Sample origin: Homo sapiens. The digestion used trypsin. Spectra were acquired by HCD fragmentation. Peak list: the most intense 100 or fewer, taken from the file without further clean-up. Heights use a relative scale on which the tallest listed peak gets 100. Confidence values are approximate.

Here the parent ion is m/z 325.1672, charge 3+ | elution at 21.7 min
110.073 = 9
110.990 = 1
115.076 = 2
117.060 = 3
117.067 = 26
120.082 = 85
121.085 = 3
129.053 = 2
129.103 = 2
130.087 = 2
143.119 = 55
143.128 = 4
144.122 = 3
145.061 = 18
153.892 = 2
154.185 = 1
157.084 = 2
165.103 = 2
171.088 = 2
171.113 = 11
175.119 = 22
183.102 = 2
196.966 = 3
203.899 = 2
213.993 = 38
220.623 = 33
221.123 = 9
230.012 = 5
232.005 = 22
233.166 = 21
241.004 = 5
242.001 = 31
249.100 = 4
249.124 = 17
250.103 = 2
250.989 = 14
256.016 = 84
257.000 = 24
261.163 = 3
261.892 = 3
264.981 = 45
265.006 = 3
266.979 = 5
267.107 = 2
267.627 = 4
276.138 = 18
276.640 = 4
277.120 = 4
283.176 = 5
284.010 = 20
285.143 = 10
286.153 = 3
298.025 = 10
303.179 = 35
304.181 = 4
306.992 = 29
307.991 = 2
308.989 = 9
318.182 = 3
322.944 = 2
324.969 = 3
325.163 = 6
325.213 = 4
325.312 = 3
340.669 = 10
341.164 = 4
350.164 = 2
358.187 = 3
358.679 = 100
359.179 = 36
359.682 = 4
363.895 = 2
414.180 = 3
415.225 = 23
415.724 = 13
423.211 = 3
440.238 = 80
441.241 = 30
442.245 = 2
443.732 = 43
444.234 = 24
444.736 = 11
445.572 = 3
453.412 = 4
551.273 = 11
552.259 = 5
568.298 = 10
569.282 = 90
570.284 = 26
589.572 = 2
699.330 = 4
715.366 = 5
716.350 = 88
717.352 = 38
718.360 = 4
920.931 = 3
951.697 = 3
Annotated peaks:
ion	m/z
H immonium	110.073
a2	117.067
F immonium	120.082
F immonium iso1	121.085
internal GL-CO	143.119
internal GL-CO iso1	144.122
b2	145.061
internal GL	171.113
y1	175.119
y3²⁺	220.623
y3²⁺ iso1	221.123
internal LF-CO	233.166
internal FQ[+0.9840]-CO	249.124
internal LF	261.163
internal FQ[+0.9840]	277.120
y4²⁺	285.143
y2-NH3	286.153
y2	303.179
y2 iso1	304.181
internal GLF	318.182
y5-NH3²⁺	350.164
y5²⁺	358.679
y5²⁺ iso1	359.179
y5²⁺ iso2	359.682
internal FQ[+0.9840]H	414.180
y6²⁺	415.225
y6²⁺ iso1	415.724
y3-NH3	423.211
y3	440.238
y3 iso1	441.241
y3 iso2	442.245
y7²⁺	443.732
y7²⁺ iso1	444.234
y7²⁺ iso2	444.736
y4-H2O	551.273
y4-NH3	552.259
y4	569.282
y4 iso1	570.284
y5-NH3	699.330
y5	716.350
y5 iso1	717.352
y5 iso2	718.360
Top hit: SGLFQ[+0.9840]HQR
Match confidence: very strong, 99%
PTMs: deamidation on Q5 | Elemental formula: C42H64N14O13 | Monoisotopic mass: 972.4777 Da | Precursor error: +2.1 ppm